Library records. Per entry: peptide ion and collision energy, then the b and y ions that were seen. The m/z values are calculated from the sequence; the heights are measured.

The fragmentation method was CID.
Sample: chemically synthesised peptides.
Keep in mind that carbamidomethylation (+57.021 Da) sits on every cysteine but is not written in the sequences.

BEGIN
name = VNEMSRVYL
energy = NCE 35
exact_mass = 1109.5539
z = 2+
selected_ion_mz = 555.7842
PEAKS
(214.119, 19) "b2+"
(295.165, 54) "y2+"
(343.161, 19) "b3+"
(384.707, 2) "y6++"
(394.234, 7) "y3+"
(408.705, 7) "b7++"
(474.202, 11) "b4+"
(490.237, 100) "b8++"
(506.250, 7) "y8++"
(550.335, 7) "y4+"
(637.367, 37) "y5+"
(717.335, 15) "b6+"
(768.407, 35) "y6+"
(816.403, 89) "b7+"
(897.450, 41) "y7+"
(979.467, 26) "b8+"
(1011.493, 6) "y8+"
END

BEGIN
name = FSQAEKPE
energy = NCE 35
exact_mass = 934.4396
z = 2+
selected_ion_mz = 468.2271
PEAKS
(235.108, 24) "b2+"
(245.113, 39) "y2+"
(287.148, 1) "y5++"
(346.174, 4) "b6++"
(351.177, 68) "y6++"
(363.166, 15) "b3+"
(373.208, 35) "y3+"
(394.693, 20) "y7++"
(434.203, 26) "b4+"
(502.251, 45) "y4+"
(563.246, 23) "b5+"
(573.288, 100) "y5+"
(691.341, 16) "b6+"
(701.346, 39) "y6+"
(788.394, 12) "b7+"
END

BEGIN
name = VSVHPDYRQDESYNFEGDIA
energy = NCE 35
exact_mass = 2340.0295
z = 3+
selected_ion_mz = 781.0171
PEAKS
(504.230, 2) "y5+"
(541.773, 3) "b9++"
(599.286, 3) "b10++"
(651.298, 3) "y6+"
(663.807, 12) "b11++"
(707.323, 4) "b12++"
(765.341, 4) "y7+"
(772.337, 2) "y13++"
(788.855, 4) "b13++"
(845.876, 14) "b14++"
(911.382, 1) "y15++"
(919.411, 18) "b15++"
(928.405, 2) "y8+"
(983.932, 17) "b16++"
(1012.443, 4) "b17++"
(1015.437, 2) "y9+"
(1069.956, 100) "b18++"
(1077.972, 20) "y18++"
(1126.498, 3) "b19++"
END

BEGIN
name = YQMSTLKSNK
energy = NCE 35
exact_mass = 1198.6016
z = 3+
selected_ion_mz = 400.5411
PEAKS
(147.113, 8) "y1+"
(292.129, 29) "b2+"
(295.187, 2) "y5++"
(345.711, 3) "y6++"
(348.188, 3) "y3+"
(389.227, 64) "y7++"
(423.170, 2) "b3+"
(454.747, 100) "y8++"
(476.283, 3) "y4+"
(510.202, 50) "b4+"
(518.776, 32) "y9++"
(527.255, 1) "b9++"
(589.367, 2) "y5+"
(690.414, 1) "y6+"
(777.446, 2) "y7+"
END

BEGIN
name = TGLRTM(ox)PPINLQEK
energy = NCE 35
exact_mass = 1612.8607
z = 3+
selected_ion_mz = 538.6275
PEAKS
(159.076, 1) "b2+"
(276.155, 3) "y2+"
(316.174, 2) "y5++"
(338.676, 22) "b6++"
(387.202, 13) "b7++"
(404.214, 3) "y3+"
(428.262, 6) "b4+"
(435.729, 12) "b8++"
(469.769, 100) "y8++"
(492.271, 21) "b9++"
(517.298, 34) "y4+"
(529.309, 61) "b5+"
(549.292, 5) "b10++"
(593.810, 3) "y10++"
(605.834, 8) "b11++"
(631.341, 37) "y5+"
(669.864, 9) "b12++"
(671.861, 12) "y11++"
(676.345, 71) "b6+"
(728.403, 45) "y12++"
(734.385, 12) "b13++"
(744.425, 10) "y6+"
(756.914, 21) "y13++"
(773.397, 1) "b7+"
(841.478, 21) "y7+"
(870.450, 1) "b8+"
(938.531, 30) "y8+"
(983.534, 1) "b9+"
END

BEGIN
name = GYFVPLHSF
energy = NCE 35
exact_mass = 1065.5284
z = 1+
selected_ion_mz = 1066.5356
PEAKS
(368.160, 3) "b3+"
(390.177, 16) "y3+"
(467.229, 2) "b4+"
(503.261, 1) "y4+"
(564.282, 4) "b5+"
(600.314, 100) "y5+"
(677.366, 3) "b6+"
(699.382, 10) "y6+"
(814.425, 58) "b7+"
(846.451, 7) "y7+"
(901.457, 51) "b8+"
END

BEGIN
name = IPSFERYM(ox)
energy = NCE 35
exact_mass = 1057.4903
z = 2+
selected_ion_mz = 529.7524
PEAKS
(211.144, 4) "b2+"
(329.117, 2) "y2+"
(424.684, 2) "y6++"
(473.210, 100) "y7++"
(485.218, 3) "y3+"
(614.260, 7) "y4+"
(761.329, 4) "y5+"
(848.361, 16) "y6+"
(945.413, 6) "y7+"
END

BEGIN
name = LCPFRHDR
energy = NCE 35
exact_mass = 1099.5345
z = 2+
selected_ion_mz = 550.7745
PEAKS
(175.119, 28) "y1+"
(274.122, 8) "b2+"
(406.205, 8) "b6++"
(414.217, 36) "y6++"
(427.205, 8) "y3+"
(463.719, 8) "b7++"
(494.233, 24) "y7++"
(518.243, 76) "b4+"
(583.306, 4) "y4+"
(674.344, 8) "b5+"
(730.374, 8) "y5+"
(811.403, 16) "b6+"
(827.427, 8) "y6+"
(926.430, 100) "b7+"
END

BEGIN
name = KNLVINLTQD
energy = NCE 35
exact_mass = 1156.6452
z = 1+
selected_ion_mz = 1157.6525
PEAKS
(356.229, 3) "b3+"
(363.151, 2) "y3+"
(455.298, 10) "b4+"
(476.235, 1) "y4+"
(568.382, 45) "b5+"
(590.278, 4) "y5+"
(682.425, 16) "b6+"
(703.362, 13) "y6+"
(795.509, 64) "b7+"
(802.430, 3) "y7+"
(896.556, 65) "b8+"
(915.515, 6) "y8+"
(1024.615, 100) "b9+"
(1029.557, 7) "y9+"
END

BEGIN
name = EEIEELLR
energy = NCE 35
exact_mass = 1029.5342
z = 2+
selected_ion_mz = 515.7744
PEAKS
(175.119, 38) "y1+"
(259.092, 23) "b2+"
(288.203, 91) "y2+"
(330.190, 8) "y5++"
(372.177, 25) "b3+"
(386.732, 68) "y6++"
(401.287, 91) "y3+"
(451.253, 5) "y7++"
(501.219, 28) "b4+"
(530.330, 96) "y4+"
(630.262, 3) "b5+"
(659.372, 100) "y5+"
(743.346, 5) "b6+"
(772.456, 33) "y6+"
(856.430, 4) "b7+"
(901.499, 2) "y7+"
END

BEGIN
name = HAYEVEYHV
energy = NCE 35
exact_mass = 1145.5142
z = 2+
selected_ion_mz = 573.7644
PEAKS
(209.103, 32) "b2+"
(255.145, 16) "y2+"
(274.129, 1) "y4++"
(300.642, 12) "b5++"
(372.167, 7) "b3+"
(418.208, 25) "y3+"
(501.209, 33) "b4+"
(515.225, 100) "b8++"
(547.251, 6) "y4+"
(600.278, 6) "b5+"
(646.320, 10) "y5+"
(729.320, 34) "b6+"
(775.362, 13) "y6+"
(892.384, 53) "b7+"
(938.425, 60) "y7+"
(1009.463, 19) "y8+"
(1029.443, 1) "b8+"
END